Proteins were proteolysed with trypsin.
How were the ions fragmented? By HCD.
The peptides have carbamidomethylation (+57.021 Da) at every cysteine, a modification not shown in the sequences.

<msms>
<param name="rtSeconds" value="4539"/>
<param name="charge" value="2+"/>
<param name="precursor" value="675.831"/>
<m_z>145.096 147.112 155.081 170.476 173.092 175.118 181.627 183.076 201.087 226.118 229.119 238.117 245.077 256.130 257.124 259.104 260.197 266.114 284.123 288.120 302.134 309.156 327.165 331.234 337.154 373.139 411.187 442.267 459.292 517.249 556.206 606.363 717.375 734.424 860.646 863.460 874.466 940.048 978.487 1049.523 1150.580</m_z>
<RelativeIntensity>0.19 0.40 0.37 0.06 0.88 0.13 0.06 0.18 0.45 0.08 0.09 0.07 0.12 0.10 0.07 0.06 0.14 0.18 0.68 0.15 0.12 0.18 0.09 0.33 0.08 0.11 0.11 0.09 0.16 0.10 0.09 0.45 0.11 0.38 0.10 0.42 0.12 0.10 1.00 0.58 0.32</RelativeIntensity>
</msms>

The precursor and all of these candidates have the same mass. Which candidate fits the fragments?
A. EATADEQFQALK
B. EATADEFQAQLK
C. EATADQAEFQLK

A, namely EATADEQFQALK. b and y ions matched to peaks: 12 for A, 10 for B and 8 for C.

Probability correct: 99%
Interpreted peaks: 978.49 = y8; 173.09 = a2; 284.12 = b3-H2O; 1049.52 = y9; 606.36 = y5; 201.09 = b2; 863.46 = y7; 147.11 = y1; 734.42 = y6; 331.23 = y3; 1150.58 = y10; 183.08 = b2-H2O; 459.29 = y4; 288.12 = int TAD; 260.20 = y2; 302.13 = b3; 245.08 = int DE; 442.27 = y4-NH3